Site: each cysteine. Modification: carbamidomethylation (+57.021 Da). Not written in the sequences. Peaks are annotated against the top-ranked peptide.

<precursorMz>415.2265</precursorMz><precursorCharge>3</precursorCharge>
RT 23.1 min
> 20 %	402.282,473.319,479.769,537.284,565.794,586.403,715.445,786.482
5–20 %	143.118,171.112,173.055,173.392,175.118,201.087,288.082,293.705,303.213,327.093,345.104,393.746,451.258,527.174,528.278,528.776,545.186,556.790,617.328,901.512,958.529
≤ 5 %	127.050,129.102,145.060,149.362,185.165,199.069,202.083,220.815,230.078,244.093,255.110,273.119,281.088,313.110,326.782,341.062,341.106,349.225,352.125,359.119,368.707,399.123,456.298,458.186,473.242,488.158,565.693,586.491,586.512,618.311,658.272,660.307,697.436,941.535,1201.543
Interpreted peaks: a2 at 143.118; int GN(deam)-28 at 145.060; b2 at 171.112; int GN(deam) at 173.055; y1 at 175.118; int AE at 201.087; int GN(deam)G at 230.078; int GDA at 244.093; int N(deam)GD at 288.082; y5^2+ at 293.705; y2 at 303.213; int GN(deam)GD at 345.104; y6-18^2+ at 349.225; int N(deam)GDA at 359.119; y7^2+ at 393.746; y3 at 402.282; y8^2+ at 451.258; y4-17 at 456.298; b5 at 458.186; y4 at 473.319; y9^2+ at 479.769; y10-18^2+ at 528.278; y10-17^2+ at 528.776; y10^2+ at 537.284; y11-18^2+ at 556.790; y11^2+ at 565.794; y5 at 586.403; b7 at 658.272; y6-18 at 697.436; y6 at 715.445; y7 at 786.482; y8 at 901.512; y9 at 958.529
Assignment: LGN(deam)GDAELAVKR
Chance of being right: 99%
Modifications: deamidation on N3; Calculated monoisotopic mass: 1242.6568 Da; Share of listed intensity explained: 85%; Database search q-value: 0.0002; Protein match: AAA ATPase forming ring-shaped complexes (mpa, A0A0D8FXC0); Position in protein: 439-450; Species: Ferrimicrobium acidiphilum; Observed mass: 1242.658 Da

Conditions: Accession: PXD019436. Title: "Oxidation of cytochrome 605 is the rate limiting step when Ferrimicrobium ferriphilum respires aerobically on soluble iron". The specimen is from Ferrimicrobium acidiphilum DSM 19497. Recorded for this sample: run type: fraction series; strain: DSM 19497; material: cells; fraction: basic reverse phase fraction 04. Enzyme used for proteolysis: trypsin. Instrument: Orbitrap Fusion; fragmentation: HCD.